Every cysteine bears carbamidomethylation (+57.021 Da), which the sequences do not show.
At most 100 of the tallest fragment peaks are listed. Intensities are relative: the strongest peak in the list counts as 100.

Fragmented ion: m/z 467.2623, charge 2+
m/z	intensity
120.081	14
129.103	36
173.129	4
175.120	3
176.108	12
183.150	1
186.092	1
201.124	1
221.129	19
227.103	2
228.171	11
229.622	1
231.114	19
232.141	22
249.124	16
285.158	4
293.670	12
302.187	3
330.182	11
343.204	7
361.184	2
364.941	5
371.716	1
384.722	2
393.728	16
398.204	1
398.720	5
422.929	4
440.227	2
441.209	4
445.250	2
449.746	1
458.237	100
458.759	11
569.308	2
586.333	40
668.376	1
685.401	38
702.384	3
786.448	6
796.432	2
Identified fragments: 120.081 imm. F; 173.129 int(TV-CO); 175.120 y1; 201.124 int(TV); 221.129 a2; 227.103 int(PE); 228.171 int(VK); 229.622 y4++; 231.114 b2-H2O; 232.141 y2; 249.124 b2; 285.158 y5-NH3++; 293.670 y5++; 330.182 b3-H2O; 343.204 y6++; 361.184 y3; 384.722 y7-H2O++; 393.728 y7++; 440.227 y4-H2O; 441.209 y4-NH3; 458.237 y4; 569.308 y5-NH3; 586.333 y5; 668.376 y6-NH3; 685.401 y6; 702.384 b6; 786.448 y7
Hits:
1. FTVKPEGR	99%
Modifications: none | Molecular formula: C42H68N12O12 | Intensity explained: 81% | Bond coverage: 7 of 7 | From protein: RUS family member 1 (RUSF1, Q96GQ5) | Location: 48-55 | Observed mass: 932.510 Da

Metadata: Species of origin: Homo sapiens. Peptide fragmentation: HCD.